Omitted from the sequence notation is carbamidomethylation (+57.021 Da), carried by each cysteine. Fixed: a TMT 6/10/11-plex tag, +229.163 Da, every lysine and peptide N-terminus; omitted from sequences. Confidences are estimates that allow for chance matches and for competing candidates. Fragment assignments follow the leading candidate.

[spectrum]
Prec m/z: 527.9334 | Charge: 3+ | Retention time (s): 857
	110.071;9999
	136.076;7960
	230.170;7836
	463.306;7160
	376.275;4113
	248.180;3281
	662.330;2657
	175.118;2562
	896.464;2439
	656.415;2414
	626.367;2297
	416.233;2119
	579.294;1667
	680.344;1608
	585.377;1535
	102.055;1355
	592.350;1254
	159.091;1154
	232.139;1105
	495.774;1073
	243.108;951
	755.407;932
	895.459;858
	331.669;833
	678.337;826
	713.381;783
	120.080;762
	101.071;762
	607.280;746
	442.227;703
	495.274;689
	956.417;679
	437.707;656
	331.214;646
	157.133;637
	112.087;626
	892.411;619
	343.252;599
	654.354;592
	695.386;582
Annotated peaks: 376.275 -> y1 +K; 463.306 -> y2 +S; 626.367 -> y3 +Y; 755.407 -> y4 +E; 416.233 -> b2 +GE; 579.294 -> b3 +Y; 680.344 -> b4 +T; 956.417 -> b6 +M[+15.9949]E; 662.330 -> b4-H2O; 102.055 -> imm E; 136.076 -> imm Y; 230.170 -> cleaved tag
Candidates:
1. GEYTM[+15.9949]EYSK [99%]
Formula: C64[13C]8H110N12[15N]2O23S; Explained intensity: 50%; Backbone bonds with an ion: 7 of 8; Protein's organism: Gallus gallus

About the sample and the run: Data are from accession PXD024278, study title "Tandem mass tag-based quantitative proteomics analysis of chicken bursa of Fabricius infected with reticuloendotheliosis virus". Taxonomy: Gallus gallus. Sample details: strain: specific-pathogen-free chicken; material: bursa of Fabricius; fraction: 5. The protease here was trypsin. Spectra were acquired by HCD fragmentation; the instrument was Q Exactive Plus.